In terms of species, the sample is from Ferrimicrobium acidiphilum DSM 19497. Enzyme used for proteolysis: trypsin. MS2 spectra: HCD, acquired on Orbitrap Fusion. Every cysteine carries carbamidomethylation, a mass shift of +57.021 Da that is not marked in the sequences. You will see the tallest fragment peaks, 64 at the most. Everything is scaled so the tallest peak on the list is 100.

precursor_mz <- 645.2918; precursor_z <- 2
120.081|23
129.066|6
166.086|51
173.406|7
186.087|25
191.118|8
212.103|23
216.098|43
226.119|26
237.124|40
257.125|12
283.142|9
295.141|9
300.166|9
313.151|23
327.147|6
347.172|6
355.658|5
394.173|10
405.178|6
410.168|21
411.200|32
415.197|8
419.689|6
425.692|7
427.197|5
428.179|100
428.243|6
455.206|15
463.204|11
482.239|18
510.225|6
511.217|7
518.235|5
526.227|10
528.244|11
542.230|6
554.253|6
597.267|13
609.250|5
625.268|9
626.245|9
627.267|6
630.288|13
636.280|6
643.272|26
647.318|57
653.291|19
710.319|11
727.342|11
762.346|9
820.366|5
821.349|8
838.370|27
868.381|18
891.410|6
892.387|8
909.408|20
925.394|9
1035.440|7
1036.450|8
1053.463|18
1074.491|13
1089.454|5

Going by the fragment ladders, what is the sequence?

With m/z 645.2918 and charge 2+, the precursor has a neutral mass of 1288.569 Da.

The y series is read from the C-terminus and starts from water plus a proton (19.018):
y1 166.086: +147.068 = F
y2 237.124: +71.038 = A
y ion 647.318: +410.194 = an unassigned stretch
y ion 762.346: +115.028 = D
y ion 1074.491: +312.145 = an unassigned stretch
MH+ minus the last y ion: 215.09 = a gap that fits N + T, or Q + S (order open)

b series read N-terminus first; origin at a proton (1.007):
b2 216.098: +215.091 = a gap that fits N + T, or Q + S (order open)
b3 313.151: +97.053 = P
b4 427.197: +114.046 = N
b5 528.244: +101.047 = T
b6 643.272: +115.028 = D
b8 868.381: +225.109 = a gap that fits P + Q (order open)
b9 925.394: +57.013 = G
b10 1053.463: +128.069 = Q
Going from the last b ion to the whole peptide (MH+ minus water): 218.10 = a gap that fits A + F (order open)

These singly charged ions give only part of the sequence: (215.091 Da)PNTD(225.109 Da)GQAF.

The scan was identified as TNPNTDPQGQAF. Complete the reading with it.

TN accounts for the 215.091 gap (calc. 215.091).
PQ accounts for the 225.109 gap (calc. 225.111).
Total: 1288.568 Da calculated, 1288.569 Da from the precursor.

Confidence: confident
Fragment ions: imm. F 120.081; y1 166.086; int. QG 186.087; int. NP 212.103; b2 216.098; int. PQ 226.119; y2 237.124; int. GQA 257.125; int. PQG 283.142; b3-18 295.141; b3 313.151; y3-18 347.172; y4-17 405.178; b4-17 410.168; int. PQGQ 411.200; b4 427.197; int. PNTD 428.179; int. PQGQA 482.239; b5-18 510.225; b5-17 511.217; b5 528.244; b6-18 625.268; b6-17 626.245; y6-17 630.288; p-18^2 636.280; b6 643.272; y6 647.318; int. PNTDPQ 653.291; y7 762.346; b8 868.381; b9 925.394; b10-18 1035.440; b10-17 1036.450; b10 1053.463; y10 1074.491